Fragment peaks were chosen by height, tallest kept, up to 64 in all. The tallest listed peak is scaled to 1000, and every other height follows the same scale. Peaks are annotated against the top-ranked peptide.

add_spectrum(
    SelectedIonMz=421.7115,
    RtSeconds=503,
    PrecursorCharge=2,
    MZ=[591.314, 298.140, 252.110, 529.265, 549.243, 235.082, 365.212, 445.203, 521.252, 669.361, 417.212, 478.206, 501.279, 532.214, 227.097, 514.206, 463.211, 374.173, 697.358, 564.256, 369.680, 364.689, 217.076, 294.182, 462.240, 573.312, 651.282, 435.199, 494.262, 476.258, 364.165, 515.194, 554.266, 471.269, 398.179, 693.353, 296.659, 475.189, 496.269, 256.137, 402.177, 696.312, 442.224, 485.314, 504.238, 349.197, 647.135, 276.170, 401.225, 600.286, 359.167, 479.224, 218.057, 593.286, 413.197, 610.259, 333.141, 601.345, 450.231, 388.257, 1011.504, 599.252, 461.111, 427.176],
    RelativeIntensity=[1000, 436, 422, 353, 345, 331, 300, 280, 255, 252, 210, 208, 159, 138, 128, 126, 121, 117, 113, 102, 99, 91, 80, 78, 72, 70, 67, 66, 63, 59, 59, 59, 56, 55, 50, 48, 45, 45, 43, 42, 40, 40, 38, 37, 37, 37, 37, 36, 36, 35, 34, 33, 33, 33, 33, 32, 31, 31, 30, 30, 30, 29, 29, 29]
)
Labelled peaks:
m/z 294.18: y2 +FK
m/z 494.26: y4 +EA
m/z 591.31: y5 +P
m/z 364.69: y6++ +H
m/z 252.11: b2 +NH
m/z 478.21: b4 +PE
m/z 549.24: b5 +A
m/z 696.31: b6 +F
m/z 276.17: y2-H2O
m/z 235.08: b2-NH3
m/z 532.21: b5-NH3
m/z 521.25: a5
m/z 413.20: p-NH3++
m/z 298.14: int. PEA
m/z 364.17: int. HPE
m/z 435.20: int. HPEA
Proposed sequence: NHPEAFK
Probability correct: 99%
Modifications: none | Formula: C38H55N11O11 | Calculated monoisotopic mass: 841.4083 Da | Mass error: +0.2 ppm | Share of listed intensity explained: 48% | Bonds covered: 6 of 6 | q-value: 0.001 | Source protein: Large ribosomal subunit protein bL20 (rplT, A5FP04) | Location: 101-107 | Precursor neutral mass: 841.408 Da | Termini: one end was not made by the enzyme | Residues whose order the peaks leave open: none

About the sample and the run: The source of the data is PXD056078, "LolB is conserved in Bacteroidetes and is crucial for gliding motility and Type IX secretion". Sample source (organism): Flavobacterium johnsoniae. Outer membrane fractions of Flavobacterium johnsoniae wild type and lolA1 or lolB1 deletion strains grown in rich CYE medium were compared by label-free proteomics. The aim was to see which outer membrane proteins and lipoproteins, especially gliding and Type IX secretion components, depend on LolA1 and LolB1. The proteins had been digested by trypsin. Source instrument: timsTOF Pro.